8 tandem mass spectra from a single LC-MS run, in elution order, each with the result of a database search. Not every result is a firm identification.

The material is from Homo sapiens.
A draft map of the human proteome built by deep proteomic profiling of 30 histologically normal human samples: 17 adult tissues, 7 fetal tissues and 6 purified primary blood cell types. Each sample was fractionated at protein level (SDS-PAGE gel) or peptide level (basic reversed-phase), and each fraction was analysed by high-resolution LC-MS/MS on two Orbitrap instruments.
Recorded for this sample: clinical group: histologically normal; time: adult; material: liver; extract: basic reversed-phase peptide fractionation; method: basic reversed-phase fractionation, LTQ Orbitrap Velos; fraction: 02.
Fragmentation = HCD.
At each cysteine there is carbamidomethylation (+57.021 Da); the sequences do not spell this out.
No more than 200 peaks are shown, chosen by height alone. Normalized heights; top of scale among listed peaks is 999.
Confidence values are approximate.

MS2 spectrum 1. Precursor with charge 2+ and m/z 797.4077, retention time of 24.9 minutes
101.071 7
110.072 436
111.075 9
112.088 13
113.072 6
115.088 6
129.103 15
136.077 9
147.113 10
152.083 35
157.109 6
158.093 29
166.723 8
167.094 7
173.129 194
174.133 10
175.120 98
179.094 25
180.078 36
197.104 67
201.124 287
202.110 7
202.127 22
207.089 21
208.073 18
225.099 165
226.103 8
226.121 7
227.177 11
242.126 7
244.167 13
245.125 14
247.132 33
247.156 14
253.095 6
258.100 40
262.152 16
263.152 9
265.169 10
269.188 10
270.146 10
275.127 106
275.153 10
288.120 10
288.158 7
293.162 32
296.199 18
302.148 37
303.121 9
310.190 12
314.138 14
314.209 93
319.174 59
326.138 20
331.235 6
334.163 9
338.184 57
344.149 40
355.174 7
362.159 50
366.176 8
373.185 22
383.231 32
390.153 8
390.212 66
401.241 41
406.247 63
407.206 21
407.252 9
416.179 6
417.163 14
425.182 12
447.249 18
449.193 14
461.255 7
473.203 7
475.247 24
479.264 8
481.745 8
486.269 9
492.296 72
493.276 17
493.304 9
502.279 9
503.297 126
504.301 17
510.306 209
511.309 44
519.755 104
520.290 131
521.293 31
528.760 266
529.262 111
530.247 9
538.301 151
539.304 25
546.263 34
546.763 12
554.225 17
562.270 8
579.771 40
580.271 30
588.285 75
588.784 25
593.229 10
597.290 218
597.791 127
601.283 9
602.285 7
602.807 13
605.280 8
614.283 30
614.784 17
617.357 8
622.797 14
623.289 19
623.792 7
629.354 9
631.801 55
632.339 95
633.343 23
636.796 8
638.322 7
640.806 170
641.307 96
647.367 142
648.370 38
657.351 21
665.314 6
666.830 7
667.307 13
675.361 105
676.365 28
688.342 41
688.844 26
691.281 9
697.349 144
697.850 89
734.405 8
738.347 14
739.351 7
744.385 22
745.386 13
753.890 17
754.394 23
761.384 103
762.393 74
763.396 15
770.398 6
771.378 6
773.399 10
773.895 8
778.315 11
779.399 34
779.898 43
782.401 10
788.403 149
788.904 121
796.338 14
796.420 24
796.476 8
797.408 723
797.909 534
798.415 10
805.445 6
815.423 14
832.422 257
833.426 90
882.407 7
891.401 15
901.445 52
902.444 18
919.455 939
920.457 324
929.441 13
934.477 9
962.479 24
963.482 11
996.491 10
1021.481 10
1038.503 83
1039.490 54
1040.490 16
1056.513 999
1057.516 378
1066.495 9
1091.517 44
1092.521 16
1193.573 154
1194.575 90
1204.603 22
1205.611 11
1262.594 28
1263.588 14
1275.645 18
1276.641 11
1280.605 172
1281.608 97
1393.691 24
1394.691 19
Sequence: SLLSHHSAQ[+0.9840]ELAGSR [99%]
Interpreted peaks:
- y10, 1056.513
- y9, 919.455
- precursor^2, 797.408
- precursor^2 13C, 797.909
- Imm-H, 110.072
- y10 13C, 1057.516
- y9 13C, 920.457
- b2, 201.124
- y10^2, 528.760
- y8, 832.422
- y11^2, 597.290
- a5, 510.306
- a2, 173.129
- y12, 1280.605
- y12^2, 640.806
- internal SH, 225.099
- y11, 1193.573
- b5, 538.301
- precursor-H2O^2, 788.403
- y13^2, 697.349
- a6, 647.367
- b5-H2O, 520.290
- y11^2 13C, 597.791
- y5, 503.297
- precursor-H2O^2 13C, 788.904
- y10^2 13C, 529.262
- internal HH, 275.127
- b6, 675.361
- y10-H2O^2, 519.755
- y7, 761.384
- y1, 175.120
- y12 13C, 1281.608
- y12^2 13C, 641.307
- y6, 632.339
- b3, 314.209
- y8 13C, 833.426
- y11 13C, 1194.575
- y13^2 13C, 697.850
- y10-H2O, 1038.503
- y11-H2O^2, 588.285
- y7 13C, 762.393
- internal SH-CO, 197.104
- y4, 390.212
- y3, 319.174
- internal LSH, 338.184
- y12-H2O^2, 631.801
- y10-NH3, 1039.490
- y9-H2O, 901.445
- internal SHH, 362.159
- b10, 1091.517
- a5 13C, 511.309
- b4, 401.241
- y13-H2O^2, 688.342
- internal SHH-H2O, 344.149
- a6 13C, 648.370
- y3-NH3, 302.148
- b10^2, 546.263
- internal HH-CO, 247.132
- b4-H2O, 383.231
- b5-H2O 13C, 521.293
- y1-NH3, 158.093
- y12-H2O, 1262.594
- b6 13C, 676.365
- y13-H2O^2 13C, 688.844
- b5 13C, 539.304
- y11-H2O^2 13C, 588.784
- b9, 962.479
- y13, 1393.691
- internal LSHH, 475.247
- y6 13C, 633.343
- y14^2 13C, 754.394
- b2 13C, 202.127
- y4-NH3, 373.185
- b11, 1204.603
- b7-H2O, 744.385
- internal SH-H2O, 207.089
- b6-H2O, 657.351
- y13 13C, 1394.691
- b3-H2O, 296.199
- b12, 1275.645
- y9-H2O 13C, 902.444
- y14^2, 753.890
- y5 13C, 504.301
- y10-NH3 13C, 1040.490
- b10 13C, 1092.521
- y2, 262.152
- y7 13C2, 763.396
- internal SHHS, 449.193
- y2-NH3, 245.125
- b8-H2O, 815.423
- y12-H2O 13C, 1263.588
- internal SAQ[+0.9840]E, 417.163
- b11^2, 602.807
- b7-H2O 13C, 745.386
- Imm-R-NH3, 112.088
- b10^2 13C, 546.763
- internal HSAQ[+0.9840], 425.182
- internal LL, 227.177
- b9 13C, 963.482
- b11 13C, 1205.611
- b12 13C, 1276.641
- internal SAQ[+0.9840], 288.120
- a2 13C, 174.133
- precursor^2 13C2, 798.415
- y5-NH3, 486.269
- Imm-H 13C, 111.075
- a9, 934.477
- b9^2, 481.745
- internal SH 13C, 226.103
- b13^2, 666.830
- b12^2, 638.322
- y1-H2O, 157.109

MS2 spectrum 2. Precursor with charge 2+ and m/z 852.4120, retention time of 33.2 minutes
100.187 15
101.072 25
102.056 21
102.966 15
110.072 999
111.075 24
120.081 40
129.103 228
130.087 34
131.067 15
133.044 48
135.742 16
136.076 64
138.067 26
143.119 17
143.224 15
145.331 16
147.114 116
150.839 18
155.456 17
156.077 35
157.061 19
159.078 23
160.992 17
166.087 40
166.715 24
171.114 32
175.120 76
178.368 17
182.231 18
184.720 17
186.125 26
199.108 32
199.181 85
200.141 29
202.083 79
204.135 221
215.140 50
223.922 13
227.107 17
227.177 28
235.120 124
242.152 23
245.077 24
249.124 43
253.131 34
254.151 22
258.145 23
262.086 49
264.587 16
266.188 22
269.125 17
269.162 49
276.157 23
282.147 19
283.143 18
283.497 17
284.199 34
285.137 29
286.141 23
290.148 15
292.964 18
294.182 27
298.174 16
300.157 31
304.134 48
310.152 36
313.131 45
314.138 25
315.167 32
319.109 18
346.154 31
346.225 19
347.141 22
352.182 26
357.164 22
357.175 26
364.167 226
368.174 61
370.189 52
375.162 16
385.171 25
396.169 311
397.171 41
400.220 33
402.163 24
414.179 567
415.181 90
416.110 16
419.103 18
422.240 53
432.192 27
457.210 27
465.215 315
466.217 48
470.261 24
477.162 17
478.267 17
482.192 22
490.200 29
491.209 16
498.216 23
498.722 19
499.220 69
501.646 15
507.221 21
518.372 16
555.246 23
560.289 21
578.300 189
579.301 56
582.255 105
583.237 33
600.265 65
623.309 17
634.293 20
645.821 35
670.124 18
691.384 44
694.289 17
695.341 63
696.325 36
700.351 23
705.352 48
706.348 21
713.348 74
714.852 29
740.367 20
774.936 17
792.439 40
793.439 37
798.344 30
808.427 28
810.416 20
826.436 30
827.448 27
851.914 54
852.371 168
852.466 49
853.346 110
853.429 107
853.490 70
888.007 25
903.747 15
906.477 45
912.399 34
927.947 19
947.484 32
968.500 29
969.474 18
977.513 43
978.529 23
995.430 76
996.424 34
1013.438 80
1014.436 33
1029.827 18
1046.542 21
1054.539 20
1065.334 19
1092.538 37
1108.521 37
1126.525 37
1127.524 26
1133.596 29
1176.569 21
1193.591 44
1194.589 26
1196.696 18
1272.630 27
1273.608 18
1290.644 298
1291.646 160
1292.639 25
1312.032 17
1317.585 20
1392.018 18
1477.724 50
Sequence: EFHPTDANTIITCGK [99%]
Interpreted peaks:
- Imm-H, 110.072
- b3, 414.179
- y4, 465.215
- b3-H2O, 396.169
- y12, 1290.644
- y1-H2O, 129.103
- y3, 364.167
- y2, 204.135
- y5, 578.300
- y12 13C, 1291.646
- internal HP, 235.120
- y1, 147.114
- b3 13C, 415.181
- internal II-CO, 199.181
- b9, 1013.438
- b9-H2O, 995.430
- internal PTDAN, 499.220
- internal PTDANT, 600.265
- y5 13C, 579.301
- internal TI, 215.140
- internal TC, 262.086
- Imm-C(cam), 133.044
- y4 13C, 466.217
- y13-H2O^2, 705.352
- y8, 906.477
- y11, 1193.591
- y6, 691.384
- a2, 249.124
- y9, 977.513
- b3-H2O 13C, 397.171
- Imm-F, 120.081
- y7, 792.439
- y10, 1092.538
- b10, 1126.525
- y7 13C, 793.439
- b10-H2O, 1108.521
- y12^2, 645.821
- y1-NH3, 130.087
- b9 13C, 1014.436
- internal ANTI, 400.220
- internal PT, 199.108
- internal PT-CO, 171.114
- y3-H2O, 346.154
- b7, 798.344
- internal FH, 285.137
- internal II, 227.177
- y12-H2O, 1272.630
- internal ITCG, 432.192
- y2-H2O, 186.125
- b10 13C, 1127.524
- y11 13C, 1194.589
- y12 13C2, 1292.639
- internal PTD, 314.138
- internal PTDA, 385.171
- internal TDAN, 402.163
- Imm-H 13C, 111.075
- b10-NH3^2, 555.246
- b9-H2O^2, 498.216
- y3-NH3, 347.141
- b9^2, 507.221
- y11-NH3, 1176.569
- y5-H2O, 560.289
- a1, 102.056
- b9-H2O^2 13C, 498.722
- y12-NH3, 1273.608
- internal TCG, 319.109

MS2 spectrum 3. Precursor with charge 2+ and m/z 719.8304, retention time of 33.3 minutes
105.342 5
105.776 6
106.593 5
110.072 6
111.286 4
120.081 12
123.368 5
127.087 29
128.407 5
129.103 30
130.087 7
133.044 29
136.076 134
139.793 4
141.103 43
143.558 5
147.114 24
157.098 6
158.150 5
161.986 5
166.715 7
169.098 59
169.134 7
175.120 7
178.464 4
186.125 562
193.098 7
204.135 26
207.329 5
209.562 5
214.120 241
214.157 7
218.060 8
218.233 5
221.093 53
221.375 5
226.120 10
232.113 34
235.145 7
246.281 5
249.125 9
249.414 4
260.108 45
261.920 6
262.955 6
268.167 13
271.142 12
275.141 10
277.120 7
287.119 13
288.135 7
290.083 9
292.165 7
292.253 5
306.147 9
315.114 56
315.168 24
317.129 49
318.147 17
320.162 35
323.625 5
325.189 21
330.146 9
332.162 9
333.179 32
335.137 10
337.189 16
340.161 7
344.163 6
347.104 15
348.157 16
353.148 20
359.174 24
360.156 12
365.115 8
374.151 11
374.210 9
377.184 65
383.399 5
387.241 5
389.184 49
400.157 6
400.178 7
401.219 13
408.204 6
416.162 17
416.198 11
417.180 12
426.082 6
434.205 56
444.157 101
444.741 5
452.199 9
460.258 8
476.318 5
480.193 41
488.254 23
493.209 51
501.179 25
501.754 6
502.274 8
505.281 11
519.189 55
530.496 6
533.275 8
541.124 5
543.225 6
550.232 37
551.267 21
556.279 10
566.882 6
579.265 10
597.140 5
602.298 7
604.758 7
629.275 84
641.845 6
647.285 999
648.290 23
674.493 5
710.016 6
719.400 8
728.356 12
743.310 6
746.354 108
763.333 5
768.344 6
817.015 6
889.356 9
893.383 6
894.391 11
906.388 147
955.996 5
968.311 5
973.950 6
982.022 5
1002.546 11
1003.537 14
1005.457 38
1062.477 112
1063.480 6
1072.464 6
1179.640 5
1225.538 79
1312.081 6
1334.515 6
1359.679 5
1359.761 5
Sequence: NVYGVCVPGCEGK [99%]
Interpreted peaks:
- y6, 647.285
- a2, 186.125
- b2, 214.120
- y8, 906.388
- Imm-Y, 136.076
- y10, 1062.477
- y7, 746.354
- internal PGCE, 444.157
- y6-H2O, 629.275
- y11, 1225.538
- b3, 377.184
- b4, 434.205
- internal PGC, 315.114
- internal YG, 221.093
- y4, 493.209
- internal GVC, 317.129
- internal VC, 260.108
- internal YGVC, 480.193
- y9, 1005.457
- y5, 550.232
- internal VYG, 320.162
- internal VC-CO, 232.113
- y3, 333.179
- y1-H2O, 129.103
- Imm-C(cam), 133.044
- y2, 204.135
- internal PGCEG, 501.179
- y1, 147.114
- b3-H2O, 359.174
- y3-H2O, 315.168
- y6 13C, 648.290
- internal GCE, 347.104
- b4-NH3, 417.180
- b3-NH3, 360.156
- a5, 505.281
- b4-H2O, 416.198
- internal CE, 290.083
- y8-NH3, 889.356
- b5, 533.275
- internal GC, 218.060
- y11-NH3^2, 604.758
- internal YG-CO, 193.098
- y1-NH3, 130.087
- y10 13C, 1063.480
- internal GV, 157.098

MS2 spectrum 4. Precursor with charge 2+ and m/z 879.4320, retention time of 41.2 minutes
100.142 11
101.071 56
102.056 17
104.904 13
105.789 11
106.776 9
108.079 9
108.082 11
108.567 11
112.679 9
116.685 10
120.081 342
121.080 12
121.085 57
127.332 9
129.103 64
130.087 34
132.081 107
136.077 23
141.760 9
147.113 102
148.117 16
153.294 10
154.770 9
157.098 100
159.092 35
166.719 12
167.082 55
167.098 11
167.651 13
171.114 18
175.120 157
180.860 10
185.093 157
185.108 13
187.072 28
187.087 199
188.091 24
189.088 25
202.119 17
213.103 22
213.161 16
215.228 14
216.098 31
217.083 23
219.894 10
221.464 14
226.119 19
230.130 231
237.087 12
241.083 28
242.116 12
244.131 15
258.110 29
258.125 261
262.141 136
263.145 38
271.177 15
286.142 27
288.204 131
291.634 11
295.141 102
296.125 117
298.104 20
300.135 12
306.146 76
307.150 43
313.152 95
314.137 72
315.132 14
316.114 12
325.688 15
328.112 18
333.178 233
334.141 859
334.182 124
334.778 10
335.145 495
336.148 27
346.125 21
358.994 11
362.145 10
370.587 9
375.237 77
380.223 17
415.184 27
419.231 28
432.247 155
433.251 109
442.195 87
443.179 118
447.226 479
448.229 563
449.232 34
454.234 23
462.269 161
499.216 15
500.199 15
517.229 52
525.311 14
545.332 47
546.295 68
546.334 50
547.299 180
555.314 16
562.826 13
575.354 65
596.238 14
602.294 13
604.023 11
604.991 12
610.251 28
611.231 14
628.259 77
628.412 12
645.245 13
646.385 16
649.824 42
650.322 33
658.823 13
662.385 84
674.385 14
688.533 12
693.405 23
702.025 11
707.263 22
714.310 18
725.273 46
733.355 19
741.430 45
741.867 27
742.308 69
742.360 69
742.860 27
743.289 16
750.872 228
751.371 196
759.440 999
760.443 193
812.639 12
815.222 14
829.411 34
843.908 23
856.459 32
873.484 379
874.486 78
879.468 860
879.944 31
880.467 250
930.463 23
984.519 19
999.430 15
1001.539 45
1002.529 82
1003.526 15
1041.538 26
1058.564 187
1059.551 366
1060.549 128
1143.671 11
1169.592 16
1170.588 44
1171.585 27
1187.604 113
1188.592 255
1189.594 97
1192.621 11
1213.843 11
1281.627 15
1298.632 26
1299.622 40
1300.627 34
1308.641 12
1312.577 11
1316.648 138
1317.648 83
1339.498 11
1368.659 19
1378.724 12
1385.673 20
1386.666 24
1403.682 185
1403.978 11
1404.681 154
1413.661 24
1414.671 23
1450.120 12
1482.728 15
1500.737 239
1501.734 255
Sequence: AWPSQEGQ[+0.9840]NPSLSSIR [55%] / AWPSQ[+0.9840]EGQNPSLSSIR [40%]
The site of the modification is ambiguous.
Interpreted peaks (top candidate):
- y7, 759.440
- y8, 873.484
- y10, 1059.551
- b2, 258.125
- y11, 1188.592
- y14 13C, 1501.734
- y14, 1500.737
- a2, 230.130
- y14^2, 750.872
- y14^2 13C, 751.371
- y7 13C, 760.443
- y13, 1403.682
- y4, 462.269
- internal PS, 185.093
- y1, 175.120
- y13 13C, 1404.681
- y12, 1316.648
- y2, 288.204
- y10 13C, 1060.549
- internal PSQ-H2O, 295.141
- internal PS-CO, 157.098
- y11 13C, 1189.594
- internal PSQ, 313.152
- internal PSQE, 442.195
- y6, 662.385
- y12 13C, 1317.648
- y9, 1002.529
- y8 13C, 874.486
- y3, 375.237
- internal PSQEGQ[+0.9840], 628.259
- y14-NH3^2, 742.360
- y5, 575.354
- Imm-Q, 101.071
- internal PS-H2O, 167.082
- y7-H2O, 741.430
- y11-H2O, 1170.588
- y12-H2O^2, 649.824
- y12-NH3, 1299.622
- Imm-W, 159.092
- y12-NH3 13C, 1300.627
- y12-H2O^2 13C, 650.322
- y8-NH3, 856.459
- internal SQ, 216.098
- internal QE, 258.110
- internal EG, 187.072
- y14-H2O^2, 741.867
- y14-NH3^2 13C, 742.860
- y11-H2O 13C, 1171.585
- y12-H2O, 1298.632
- y10-H2O, 1041.538
- y13-NH3, 1386.666
- y15^2, 843.908
- y13-H2O, 1385.673
- internal EGQ[+0.9840]-H2O, 298.104
- y9-H2O, 984.519
- Imm-E, 102.056
- y14-H2O, 1482.728
- y2-NH3, 271.177
- internal PSQEG, 499.216
- y9 13C, 1003.526
- b9, 999.430
- internal QEG, 315.132
- y12^2, 658.823
- internal EGQ[+0.9840], 316.114

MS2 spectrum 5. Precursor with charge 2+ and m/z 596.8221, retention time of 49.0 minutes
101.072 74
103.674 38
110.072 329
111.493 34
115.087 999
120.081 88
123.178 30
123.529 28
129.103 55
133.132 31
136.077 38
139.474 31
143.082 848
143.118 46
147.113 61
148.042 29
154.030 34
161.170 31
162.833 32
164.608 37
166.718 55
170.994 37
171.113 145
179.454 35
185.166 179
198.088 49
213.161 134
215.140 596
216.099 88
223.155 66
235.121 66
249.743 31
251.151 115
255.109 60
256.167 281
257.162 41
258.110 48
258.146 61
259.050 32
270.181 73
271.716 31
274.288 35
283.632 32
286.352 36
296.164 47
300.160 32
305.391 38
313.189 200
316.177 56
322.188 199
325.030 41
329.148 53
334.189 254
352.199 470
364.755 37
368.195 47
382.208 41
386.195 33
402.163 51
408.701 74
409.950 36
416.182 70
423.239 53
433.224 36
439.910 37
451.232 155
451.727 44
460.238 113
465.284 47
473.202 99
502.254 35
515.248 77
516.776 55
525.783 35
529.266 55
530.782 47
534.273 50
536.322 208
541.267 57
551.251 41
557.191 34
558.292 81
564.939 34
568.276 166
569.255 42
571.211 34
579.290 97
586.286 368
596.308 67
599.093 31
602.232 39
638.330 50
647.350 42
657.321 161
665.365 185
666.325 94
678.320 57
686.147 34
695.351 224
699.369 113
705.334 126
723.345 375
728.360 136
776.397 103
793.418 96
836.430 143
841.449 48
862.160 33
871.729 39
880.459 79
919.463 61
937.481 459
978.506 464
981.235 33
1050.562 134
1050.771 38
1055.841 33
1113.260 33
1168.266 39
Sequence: [+43.0058]-VLGSQEALHPV [99%]
Interpreted peaks:
- a1, 115.087
- b1, 143.082
- y2, 215.140
- y3, 352.199
- b9, 978.506
- y9, 937.481
- Imm-H, 110.072
- b2, 256.167
- y3-H2O, 334.189
- y5, 536.322
- b3, 313.189
- internal ALH, 322.188
- y6, 665.365
- b6, 657.321
- internal EALH, 451.232
- internal LG, 171.113
- b7, 728.360
- y10, 1050.562
- internal LH, 251.151
- y9-H2O^2, 460.238
- y7-NH3, 776.397
- y7, 793.418
- internal SQ, 216.099
- y8, 880.459
- Imm-Q, 101.072
- internal SQEA, 416.182
- internal LH-CO, 223.155
- internal HP, 235.121
- y9-H2O, 919.463
- internal LGS, 258.146
- y10-H2O^2, 516.776
- internal QEA, 329.148
- internal GSQE, 402.163
- internal SQ-H2O, 198.088
- b8, 841.449
- internal QE, 258.110
- y4, 465.284
- internal LG-CO, 143.118
- y6-H2O, 647.350
- b4-H2O, 382.208
- y10^2, 525.783

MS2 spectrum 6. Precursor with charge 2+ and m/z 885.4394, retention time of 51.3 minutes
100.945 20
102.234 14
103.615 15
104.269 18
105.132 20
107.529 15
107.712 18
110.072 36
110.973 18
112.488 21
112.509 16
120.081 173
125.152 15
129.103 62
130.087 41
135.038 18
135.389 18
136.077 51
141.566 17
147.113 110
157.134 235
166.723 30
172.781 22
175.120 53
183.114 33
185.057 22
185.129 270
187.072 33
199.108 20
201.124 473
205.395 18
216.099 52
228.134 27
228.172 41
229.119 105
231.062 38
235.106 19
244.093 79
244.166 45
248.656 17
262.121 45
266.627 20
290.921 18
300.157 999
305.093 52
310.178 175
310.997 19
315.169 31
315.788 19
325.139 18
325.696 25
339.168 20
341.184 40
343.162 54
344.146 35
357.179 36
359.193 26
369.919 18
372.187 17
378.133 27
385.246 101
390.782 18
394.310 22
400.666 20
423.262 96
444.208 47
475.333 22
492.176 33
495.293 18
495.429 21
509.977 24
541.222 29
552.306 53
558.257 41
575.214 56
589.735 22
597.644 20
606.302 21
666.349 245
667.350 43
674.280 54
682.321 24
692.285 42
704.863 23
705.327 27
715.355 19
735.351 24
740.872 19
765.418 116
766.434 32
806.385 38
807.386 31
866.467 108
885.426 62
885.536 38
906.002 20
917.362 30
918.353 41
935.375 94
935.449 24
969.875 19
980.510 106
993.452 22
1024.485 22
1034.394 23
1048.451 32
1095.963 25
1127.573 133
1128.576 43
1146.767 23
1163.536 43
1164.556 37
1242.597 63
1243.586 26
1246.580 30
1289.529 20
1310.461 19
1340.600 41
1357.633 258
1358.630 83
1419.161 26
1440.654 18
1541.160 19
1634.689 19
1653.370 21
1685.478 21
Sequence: LADIN[+0.9840]DFNTVNEIYK [99%]
Interpreted peaks:
- b3, 300.157
- internal TV, 201.124
- b2, 185.129
- y11, 1357.633
- y5, 666.349
- a2, 157.134
- y2, 310.178
- Imm-F, 120.081
- y9, 1127.573
- y6, 765.418
- y1, 147.113
- y7, 866.467
- y8, 980.510
- internal DI, 229.119
- y3, 423.262
- y11 13C, 1358.630
- internal NE, 244.093
- y10, 1242.597
- y1-H2O, 129.103
- internal VNE, 343.162
- y4, 552.306
- internal NT, 216.099
- Imm-Y, 136.077
- internal TVNE, 444.208
- internal FN, 262.121
- y5 13C, 667.350
- y9 13C, 1128.576
- y11-NH3, 1340.600
- y1-NH3, 130.087
- internal N[+0.9840]D, 231.062
- internal NEI, 357.179
- internal DIN[+0.9840], 344.146
- internal N[+0.9840]DFN, 492.176
- internal AD, 187.072
- internal TV-H2O, 183.114
- internal NTV, 315.169
- internal N[+0.9840]DF, 378.133
- internal NEI-H2O, 339.168

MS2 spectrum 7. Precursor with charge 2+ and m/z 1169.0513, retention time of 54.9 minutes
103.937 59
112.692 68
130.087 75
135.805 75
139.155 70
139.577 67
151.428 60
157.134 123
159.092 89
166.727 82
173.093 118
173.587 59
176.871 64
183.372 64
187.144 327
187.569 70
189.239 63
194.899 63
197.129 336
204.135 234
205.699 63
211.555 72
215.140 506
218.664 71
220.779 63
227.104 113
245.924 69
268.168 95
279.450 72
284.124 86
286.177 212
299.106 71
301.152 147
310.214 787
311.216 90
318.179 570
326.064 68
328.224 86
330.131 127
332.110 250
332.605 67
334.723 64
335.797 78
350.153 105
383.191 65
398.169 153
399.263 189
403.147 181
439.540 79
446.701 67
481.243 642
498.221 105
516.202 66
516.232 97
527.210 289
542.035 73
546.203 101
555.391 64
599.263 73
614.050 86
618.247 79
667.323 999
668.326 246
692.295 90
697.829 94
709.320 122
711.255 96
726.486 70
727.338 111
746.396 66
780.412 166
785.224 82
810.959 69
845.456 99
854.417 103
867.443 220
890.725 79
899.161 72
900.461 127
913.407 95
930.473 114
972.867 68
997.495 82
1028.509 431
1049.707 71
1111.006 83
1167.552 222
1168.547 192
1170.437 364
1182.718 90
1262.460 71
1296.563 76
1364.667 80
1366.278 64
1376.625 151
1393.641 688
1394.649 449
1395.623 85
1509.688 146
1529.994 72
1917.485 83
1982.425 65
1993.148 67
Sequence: LTLATDDVDPEGNESIWYNGK [99%]
Interpreted peaks:
- y5, 667.323
- b3-H2O, 310.214
- y12, 1393.641
- y4, 481.243
- y3, 318.179
- b2, 215.140
- y12 13C, 1394.649
- b2-H2O, 197.129
- a2, 187.144
- internal PEGNE, 527.210
- internal TDD, 332.110
- y5 13C, 668.326
- y2, 204.135
- y7, 867.443
- internal TLA, 286.177
- b4, 399.263
- internal ATDD, 403.147
- y6, 780.412
- internal PEGN, 398.169
- y12-NH3, 1376.625
- y3-NH3, 301.152
- internal DDV, 330.131
- internal AT, 173.093
- internal PE, 227.104
- internal WY, 350.153
- internal TLA-H2O, 268.168
- b3-H2O 13C, 311.216
- Imm-W, 159.092
- b3, 328.224
- internal PEG, 284.124
- y1-NH3, 130.087

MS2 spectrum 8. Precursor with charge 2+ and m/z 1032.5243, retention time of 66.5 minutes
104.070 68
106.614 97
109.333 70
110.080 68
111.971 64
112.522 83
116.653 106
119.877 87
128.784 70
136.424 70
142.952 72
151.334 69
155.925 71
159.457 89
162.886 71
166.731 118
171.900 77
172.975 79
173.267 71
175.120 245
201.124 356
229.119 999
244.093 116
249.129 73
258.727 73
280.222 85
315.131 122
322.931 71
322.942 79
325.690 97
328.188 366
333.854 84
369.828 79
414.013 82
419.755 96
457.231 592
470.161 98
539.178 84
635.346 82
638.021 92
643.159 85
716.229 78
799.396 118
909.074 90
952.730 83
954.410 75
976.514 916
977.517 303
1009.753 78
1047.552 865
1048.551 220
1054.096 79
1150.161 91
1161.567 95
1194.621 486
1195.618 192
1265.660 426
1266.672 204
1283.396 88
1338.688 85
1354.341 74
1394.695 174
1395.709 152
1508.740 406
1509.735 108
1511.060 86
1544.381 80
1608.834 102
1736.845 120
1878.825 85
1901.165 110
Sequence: DLVEVNEAFAPQ[+0.9840]YLAVER [99%]
Interpreted peaks:
- b2, 229.119
- y8, 976.514
- y9, 1047.552
- b4, 457.231
- y10, 1194.621
- y11, 1265.660
- y13, 1508.740
- b3, 328.188
- a2, 201.124
- y8 13C, 977.517
- y1, 175.120
- y9 13C, 1048.551
- y11 13C, 1266.672
- y10 13C, 1195.618
- y12, 1394.695
- y12 13C, 1395.709
- internal NEA, 315.131
- y15, 1736.845
- internal NE, 244.093
- y13 13C, 1509.735